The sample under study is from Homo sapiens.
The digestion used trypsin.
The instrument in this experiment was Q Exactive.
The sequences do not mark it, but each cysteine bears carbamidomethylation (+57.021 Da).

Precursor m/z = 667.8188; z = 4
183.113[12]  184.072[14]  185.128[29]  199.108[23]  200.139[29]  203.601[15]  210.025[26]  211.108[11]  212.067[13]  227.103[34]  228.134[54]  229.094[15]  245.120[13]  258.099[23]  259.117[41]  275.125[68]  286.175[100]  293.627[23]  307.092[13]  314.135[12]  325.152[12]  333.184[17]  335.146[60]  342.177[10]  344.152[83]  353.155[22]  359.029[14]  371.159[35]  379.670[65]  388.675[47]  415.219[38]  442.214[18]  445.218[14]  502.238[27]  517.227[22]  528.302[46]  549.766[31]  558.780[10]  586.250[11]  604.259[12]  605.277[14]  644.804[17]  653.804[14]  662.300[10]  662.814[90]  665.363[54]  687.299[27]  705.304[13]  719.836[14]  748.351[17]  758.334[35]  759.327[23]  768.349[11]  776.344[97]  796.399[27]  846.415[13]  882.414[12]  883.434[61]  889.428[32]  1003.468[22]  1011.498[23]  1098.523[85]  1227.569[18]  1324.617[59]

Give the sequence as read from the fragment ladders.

Since the precursor at m/z 667.8188 has charge 4+, its neutral mass is 2667.246 Da.

In the y series, reading runs from the C-terminus and begins at water plus a proton (19.018):
y1 185.128: +166.110 = R(+10.01)
y2 286.175: +101.047 = T
y3 415.219: +129.044 = E
y4 528.302: +113.083 = L/I
y5 665.363: +137.061 = H
y6 796.399: +131.036 = M
y7 883.434: +87.035 = S
y8 1011.498: +128.064 = Q
y9 1098.523: +87.025 = S
y10 1227.569: +129.046 = E
y11 1324.617: +97.048 = P
Step from the final y ion to the whole peptide (MH+): 1343.64 = a gap, not read here

b ladder (N-terminus first), start = proton (1.007):
b2 275.125: +274.118 = maybe H + H
b4 517.227: +242.102 = a gap that could be N + Q
b5 604.259: +87.032 = S
b6 705.304: +101.045 = T
b7 776.344: +71.040 = A
b8 889.428: +113.084 = L/I
b9 1003.468: +114.040 = N

Joining the ladders at b 1003.468 and y 1324.617: 341.18 = a gap, not read here

Reading, N- to C-terminus: [274.118 Da][242.102 Da]STALN[341.18 Da]PESQSMHLETR[+10.0083] (unresolved stretches are given as masses). L = Leu or Ile.

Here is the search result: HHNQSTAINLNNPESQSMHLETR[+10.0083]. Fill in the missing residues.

- HH: calculated 274.118, observed 274.118
- NQ: calculated 242.102, observed 242.102
- LNN: calculated 341.170, observed 341.18
Its calculated mass is 2667.245 Da, and the precursor gives 2667.246.

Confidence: very high, 99%
Assigned peaks:
- y1, 185.128
- y2, 286.175
- y3, 415.219
- y4, 528.302
- y5, 665.363
- y5++, 333.184
- y6, 796.399
- y7, 883.434
- y7++, 442.214
- y8, 1011.498
- y9, 1098.523
- y9++, 549.766
- y10, 1227.569
- y11, 1324.617
- y11++, 662.814
- y12++, 719.836
- b2, 275.125
- b4, 517.227
- b4++, 259.117
- b5, 604.259
- b6, 705.304
- b6++, 353.155
- b7, 776.344
- b7++, 388.675
- b8, 889.428
- b8++, 445.218
- b9, 1003.468
- b9++, 502.238
- b10++, 558.780
- y3-H2O++, 199.108
- y10-H2O++, 605.277
- y11-H2O++, 653.804
- y13-NH3++, 768.349
- b3-H2O, 371.159
- b5-H2O, 586.250
- b5-H2O++, 293.627
- b6-H2O, 687.299
- b6-H2O++, 344.152
- b7-H2O, 758.334
- b7-H2O++, 379.670
- a7, 748.351
- internal-IN-CO, 200.139
- internal-PE, 227.103
- internal-IN, 228.134
- internal-NN, 229.094
- internal-PES, 314.135
- internal-NLN, 342.177